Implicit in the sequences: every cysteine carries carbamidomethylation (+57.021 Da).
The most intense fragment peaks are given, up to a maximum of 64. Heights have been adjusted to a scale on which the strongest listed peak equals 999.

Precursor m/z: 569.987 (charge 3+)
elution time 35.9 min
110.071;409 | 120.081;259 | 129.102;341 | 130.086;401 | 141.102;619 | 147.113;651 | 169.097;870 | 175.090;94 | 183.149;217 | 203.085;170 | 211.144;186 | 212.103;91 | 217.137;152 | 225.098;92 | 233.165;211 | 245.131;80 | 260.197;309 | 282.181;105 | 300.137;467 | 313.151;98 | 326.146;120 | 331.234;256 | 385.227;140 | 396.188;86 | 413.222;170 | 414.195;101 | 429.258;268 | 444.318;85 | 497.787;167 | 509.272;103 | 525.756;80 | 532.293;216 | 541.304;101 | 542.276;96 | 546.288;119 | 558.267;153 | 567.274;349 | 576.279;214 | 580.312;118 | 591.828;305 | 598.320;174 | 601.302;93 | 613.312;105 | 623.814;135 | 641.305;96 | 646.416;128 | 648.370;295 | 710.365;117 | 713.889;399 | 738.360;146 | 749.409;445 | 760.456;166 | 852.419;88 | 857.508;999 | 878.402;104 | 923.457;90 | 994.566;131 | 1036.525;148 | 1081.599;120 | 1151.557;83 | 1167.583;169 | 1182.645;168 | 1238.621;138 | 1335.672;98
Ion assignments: 110.071 -> imm H; 129.102 -> y1-H2O; 130.086 -> y1-NH3; 141.102 -> PA-CO internal; 147.113 -> y1; 169.097 -> PA internal; 175.090 -> AM-CO internal; 183.149 -> a2; 203.085 -> AM internal; 211.144 -> b2; 212.103 -> PN internal; 217.137 -> MI-CO internal; 225.098 -> SH internal; 245.131 -> MI internal; 260.197 -> y2; 282.181 -> b3; 300.137 -> PAM internal; 313.151 -> PNT internal; 326.146 -> TSH internal; 331.234 -> y3; 385.227 -> a4; 413.222 -> b4; 414.195 -> PNTT internal; 429.258 -> y8^2; 444.318 -> y4; 497.787 -> y9^2; 532.293 -> y10-H2O^2; 541.304 -> y10^2; 591.828 -> y11^2; 598.320 -> PNTTIA internal; 601.302 -> PAMITS internal; 623.814 -> b12-H2O^2; 646.416 -> y6; 648.370 -> y12^2; 713.889 -> y13^2; 749.409 -> y14^2; 760.456 -> y7; 857.508 -> y8; 994.566 -> y9; 1081.599 -> y10; 1182.645 -> y11
Putative IDs:
- IPAMITSHPNTTIAIK	0.99
PTMs: none
Chemical formula: C76H130N20O22S
Theoretical neutral mass: 1706.9389 Da
Matched intensity: 77%
Observed mass: 1706.939 Da

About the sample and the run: Conditions of this sample: run type: standard. Note that fragmentation was by HCD. Source: synthetic peptides.